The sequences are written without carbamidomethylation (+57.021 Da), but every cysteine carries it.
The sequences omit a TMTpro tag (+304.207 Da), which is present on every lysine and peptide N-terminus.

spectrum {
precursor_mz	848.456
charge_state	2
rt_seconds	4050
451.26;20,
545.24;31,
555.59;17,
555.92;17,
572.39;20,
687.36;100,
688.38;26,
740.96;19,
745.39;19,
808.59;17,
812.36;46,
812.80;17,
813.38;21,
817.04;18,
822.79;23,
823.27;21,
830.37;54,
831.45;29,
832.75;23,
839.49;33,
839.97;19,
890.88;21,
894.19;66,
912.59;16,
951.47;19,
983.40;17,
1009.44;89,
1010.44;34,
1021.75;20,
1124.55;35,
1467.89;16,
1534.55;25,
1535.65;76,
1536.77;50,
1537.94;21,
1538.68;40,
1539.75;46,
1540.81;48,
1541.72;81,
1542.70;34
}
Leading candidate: PGLDTYSLGGGGAAR [medium, 70%]
Precursor neutral mass: 1694.897 Da
Fragment annotation: y7 = 545.24 | b3 = 572.39 | b4 = 687.36 | b4 M+1 = 688.38 | y9 = 745.39 | p-18^2 = 839.49 | b6 = 951.47 | y11 = 1009.44 | y11 M+1 = 1010.44 | y12 = 1124.55

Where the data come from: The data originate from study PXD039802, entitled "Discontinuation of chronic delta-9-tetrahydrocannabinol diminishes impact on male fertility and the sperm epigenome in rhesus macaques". Sample source (organism): Macaca mulatta. Sample conditions: run type: fraction series; material: seminal fluid; mixed conditions: pre-THC, moderate THC, heavy THC and post-discontinuation samples plus pooled reference. Proteolytic enzyme: trypsin. MS/MS acquired on Orbitrap Fusion. Fragments were measured at unit resolution, so match them within 0.5 m/z.